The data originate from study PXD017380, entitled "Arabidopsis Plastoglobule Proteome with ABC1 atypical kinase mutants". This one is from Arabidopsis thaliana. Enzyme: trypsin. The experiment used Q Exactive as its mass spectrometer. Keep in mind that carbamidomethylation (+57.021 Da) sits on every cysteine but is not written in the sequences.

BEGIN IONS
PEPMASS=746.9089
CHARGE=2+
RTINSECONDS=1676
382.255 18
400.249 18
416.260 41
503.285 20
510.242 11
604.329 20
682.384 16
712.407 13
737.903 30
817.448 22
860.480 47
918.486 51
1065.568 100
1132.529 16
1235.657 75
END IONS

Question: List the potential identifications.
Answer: EKGIFTNVTSPTAK (confidence 0.99)

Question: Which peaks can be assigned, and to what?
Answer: {"503.285": "y5", "604.329": "y6", "682.384": "y13++", "737.903": "parent-H2O++", "817.448": "y8", "918.486": "y9", "1065.568": "y10", "1235.657": "y12"}

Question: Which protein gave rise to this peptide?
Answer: Sedoheptulose-1,7-bisphosphatase, chloroplastic (At3g55800, P46283), residues 306 to 319; it is shared, with other genes numbering 1.

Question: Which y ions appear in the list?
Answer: y5, y6, y8, y9, y10, y12 and y13.